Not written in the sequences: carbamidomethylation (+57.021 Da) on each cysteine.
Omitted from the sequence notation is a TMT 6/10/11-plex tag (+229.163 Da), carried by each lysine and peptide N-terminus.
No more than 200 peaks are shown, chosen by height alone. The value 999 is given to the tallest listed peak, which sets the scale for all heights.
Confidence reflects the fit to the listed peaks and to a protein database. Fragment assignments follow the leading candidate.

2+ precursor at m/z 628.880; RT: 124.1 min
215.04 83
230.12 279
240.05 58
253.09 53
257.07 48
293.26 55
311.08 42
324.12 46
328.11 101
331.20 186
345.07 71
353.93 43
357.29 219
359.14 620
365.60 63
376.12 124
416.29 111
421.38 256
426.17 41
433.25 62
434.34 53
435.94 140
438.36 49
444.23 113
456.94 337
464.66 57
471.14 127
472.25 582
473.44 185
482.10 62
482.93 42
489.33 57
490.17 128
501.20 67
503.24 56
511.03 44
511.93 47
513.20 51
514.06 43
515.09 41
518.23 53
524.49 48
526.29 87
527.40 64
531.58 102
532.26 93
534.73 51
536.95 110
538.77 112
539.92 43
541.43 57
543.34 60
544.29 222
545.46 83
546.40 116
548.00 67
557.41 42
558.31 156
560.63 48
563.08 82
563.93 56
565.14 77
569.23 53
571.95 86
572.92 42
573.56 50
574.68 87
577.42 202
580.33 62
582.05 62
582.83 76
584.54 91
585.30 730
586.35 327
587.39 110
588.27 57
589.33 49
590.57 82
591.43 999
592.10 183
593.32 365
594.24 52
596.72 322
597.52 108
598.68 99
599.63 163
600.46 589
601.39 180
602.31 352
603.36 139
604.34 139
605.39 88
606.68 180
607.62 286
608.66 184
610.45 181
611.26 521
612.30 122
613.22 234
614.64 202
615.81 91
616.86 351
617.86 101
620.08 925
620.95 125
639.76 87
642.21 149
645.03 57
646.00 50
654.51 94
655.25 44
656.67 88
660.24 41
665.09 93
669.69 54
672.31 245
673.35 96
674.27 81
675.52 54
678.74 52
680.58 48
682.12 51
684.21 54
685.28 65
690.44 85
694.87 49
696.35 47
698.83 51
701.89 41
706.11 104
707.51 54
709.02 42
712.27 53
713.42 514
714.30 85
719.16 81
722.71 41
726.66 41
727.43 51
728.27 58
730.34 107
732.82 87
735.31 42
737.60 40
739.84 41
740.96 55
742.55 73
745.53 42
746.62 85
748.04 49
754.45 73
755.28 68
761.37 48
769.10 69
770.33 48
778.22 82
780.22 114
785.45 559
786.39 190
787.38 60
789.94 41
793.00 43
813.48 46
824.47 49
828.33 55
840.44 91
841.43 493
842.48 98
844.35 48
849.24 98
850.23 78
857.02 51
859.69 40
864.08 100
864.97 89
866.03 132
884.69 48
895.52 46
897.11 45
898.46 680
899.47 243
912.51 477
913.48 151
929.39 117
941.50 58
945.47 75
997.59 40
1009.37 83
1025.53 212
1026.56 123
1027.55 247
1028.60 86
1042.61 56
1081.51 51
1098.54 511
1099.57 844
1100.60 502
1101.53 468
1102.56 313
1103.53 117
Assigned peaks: 215.04 (y2-NH3), 328.11 (y3-NH3), 331.20 (a1), 359.14 (b1), 416.29 (y4), 444.23 (a2), 472.25 (b2), 473.44 (b2 13C), 544.29 (y5), 545.46 (y5 13C), 557.41 (a3), 585.30 (b3), 586.35 (b3 13C), 591.43 (b8(2+)), 620.08 (prec-H2O(2+)), 655.25 (y6-NH3), 672.31 (y6), 673.35 (y6 13C), 696.35 (b4-NH3), 713.42 (b4), 714.30 (b4 13C), 785.45 (y7), 786.39 (y7 13C), 841.43 (b5), 842.48 (b5 13C), 898.46 (y8), 899.47 (y8 13C), 912.51 (b6), 913.48 (b6 13C), 1025.53 (b7), 1026.56 (b7 13C)
Leading candidate: EILQQALRG
Assignment confidence: 99%
Other possibilities: none close
Molecular formula: C52[13C]4H98N15[15N]O16; Calculated monoisotopic mass: 1255.7451 Da; Share of listed intensity explained: 34%; Protein's organism: Mus musculus; Precursor neutral mass: 1255.745 Da

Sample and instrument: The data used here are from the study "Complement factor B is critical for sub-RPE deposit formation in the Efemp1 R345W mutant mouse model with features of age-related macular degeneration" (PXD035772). The sample originates from Mus musculus. Proteins were digested with trypsin. Acquired on Orbitrap Fusion Lumos with CID. Fragment masses are of low resolution, good to about 0.5 m/z.